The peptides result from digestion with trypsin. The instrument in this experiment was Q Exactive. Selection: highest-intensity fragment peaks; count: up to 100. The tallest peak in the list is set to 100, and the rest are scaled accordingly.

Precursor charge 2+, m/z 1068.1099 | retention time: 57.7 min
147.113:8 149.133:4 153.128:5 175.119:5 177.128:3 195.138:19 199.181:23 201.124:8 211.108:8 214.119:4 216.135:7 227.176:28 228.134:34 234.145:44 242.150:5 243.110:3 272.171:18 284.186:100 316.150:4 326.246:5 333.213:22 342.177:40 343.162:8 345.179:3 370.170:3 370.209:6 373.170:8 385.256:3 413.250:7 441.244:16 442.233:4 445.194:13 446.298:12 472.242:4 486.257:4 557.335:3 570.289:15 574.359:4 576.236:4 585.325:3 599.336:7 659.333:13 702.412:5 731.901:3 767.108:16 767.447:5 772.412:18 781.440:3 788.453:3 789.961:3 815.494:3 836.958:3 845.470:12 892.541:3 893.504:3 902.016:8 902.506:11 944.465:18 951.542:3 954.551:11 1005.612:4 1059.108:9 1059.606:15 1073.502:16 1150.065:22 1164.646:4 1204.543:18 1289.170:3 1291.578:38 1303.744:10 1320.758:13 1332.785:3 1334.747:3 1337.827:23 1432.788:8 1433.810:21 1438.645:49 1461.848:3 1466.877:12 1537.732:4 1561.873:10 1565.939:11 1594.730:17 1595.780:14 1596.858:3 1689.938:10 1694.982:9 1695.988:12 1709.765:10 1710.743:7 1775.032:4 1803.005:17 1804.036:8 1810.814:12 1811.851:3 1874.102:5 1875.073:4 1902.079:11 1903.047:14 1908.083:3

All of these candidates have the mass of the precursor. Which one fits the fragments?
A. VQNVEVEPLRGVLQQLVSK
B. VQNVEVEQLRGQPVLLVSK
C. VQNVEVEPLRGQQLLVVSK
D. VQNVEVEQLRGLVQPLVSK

Choice A (VQNVEVEPLRGVLQQLVSK).

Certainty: 99%
Annotation: 147.113 y1; 211.108 b2-NH3; 216.135 y2-H2O; 228.134 b2; 234.145 y2; 333.213 y3; 342.177 b3; 343.162 internal NVE; 370.209 internal LQQ; 413.250 a4; 441.244 b4; 442.233 internal NVEV; 446.298 y4; 557.335 y5-NH3; 570.289 b5; 574.359 y5; 702.412 y6; 781.440 b14 2+; 815.494 y7; 836.958 b15-NH3 2+; 845.470 b15 2+; 893.504 b16-NH3 2+; 902.016 b16 2+; 951.542 b17 2+; 954.551 y17 2+; 1059.108 prec-H2O 2+; 1059.606 prec-NH3 2+; 1164.646 b10; 1337.827 y12; 1433.810 b13; 1466.877 y13; 1561.873 b14; 1565.939 y14; 1689.938 b15; 1694.982 y15; 1695.988 y15 13C; 1803.005 b16; 1902.079 b17; 1908.083 y17